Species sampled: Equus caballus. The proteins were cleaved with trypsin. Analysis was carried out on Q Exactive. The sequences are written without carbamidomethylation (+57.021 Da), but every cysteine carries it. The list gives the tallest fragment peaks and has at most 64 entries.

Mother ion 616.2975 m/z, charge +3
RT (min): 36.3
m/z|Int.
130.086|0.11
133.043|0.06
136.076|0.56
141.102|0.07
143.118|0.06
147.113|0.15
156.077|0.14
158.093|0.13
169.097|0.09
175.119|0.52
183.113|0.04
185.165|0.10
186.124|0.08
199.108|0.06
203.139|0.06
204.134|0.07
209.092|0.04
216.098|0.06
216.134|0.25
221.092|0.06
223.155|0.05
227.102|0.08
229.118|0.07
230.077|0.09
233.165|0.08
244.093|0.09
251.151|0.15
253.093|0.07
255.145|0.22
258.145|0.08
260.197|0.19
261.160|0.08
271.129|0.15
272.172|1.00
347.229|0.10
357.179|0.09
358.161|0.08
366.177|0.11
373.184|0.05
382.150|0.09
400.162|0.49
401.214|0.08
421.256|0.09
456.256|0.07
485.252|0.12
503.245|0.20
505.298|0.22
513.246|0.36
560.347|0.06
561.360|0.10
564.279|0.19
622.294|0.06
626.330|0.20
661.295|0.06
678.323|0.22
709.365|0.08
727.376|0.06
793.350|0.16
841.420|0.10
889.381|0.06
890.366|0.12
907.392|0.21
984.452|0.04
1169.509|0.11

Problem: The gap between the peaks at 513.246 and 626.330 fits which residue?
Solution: gap=113.084; residue=leucine or isoleucine (L/I); residue mass=113.084

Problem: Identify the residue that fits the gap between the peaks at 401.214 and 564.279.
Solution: The gap comes to 163.065. The residue that fits is tyrosine (Y), residue mass 163.063.

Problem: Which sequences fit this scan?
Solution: FDHLITNVNDNYQ[Deamidated]PR (99%)

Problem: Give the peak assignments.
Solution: {"imm. Y": 136.08, "y1-NH3": 158.09, "y1": 175.12, "int(Q[Deamidated]P-CO)": 199.11, "int(TN)": 216.10, "int(HL-CO)": 223.16, "int(Q[Deamidated]P)": 227.10, "int(ND)": 230.08, "int(HL)": 251.15, "int(DH)": 253.09, "y2-NH3": 255.15, "y2": 272.17, "int(DHL)": 366.18, "b3-H2O": 382.15, "b3": 400.16, "y3": 401.21, "a4": 485.25, "b4": 513.25, "y4": 564.28, "b5": 626.33, "y5-NH3": 661.30, "y5": 678.32, "b6-H2O": 709.37, "b6": 727.38, "y6": 793.35, "b7": 841.42, "y7-H2O": 889.38, "y7-NH3": 890.37, "y7": 907.39}

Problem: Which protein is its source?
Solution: Adiponectin A (C1QB, F7BUV8), residues 141 to 155.

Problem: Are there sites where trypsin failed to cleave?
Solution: None.

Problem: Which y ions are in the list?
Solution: y1, y2, y3, y4, y5, y6 and y7.

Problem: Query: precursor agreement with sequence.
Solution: Referenced to the computed m/z of 616.2955, the error is +3.3 ppm.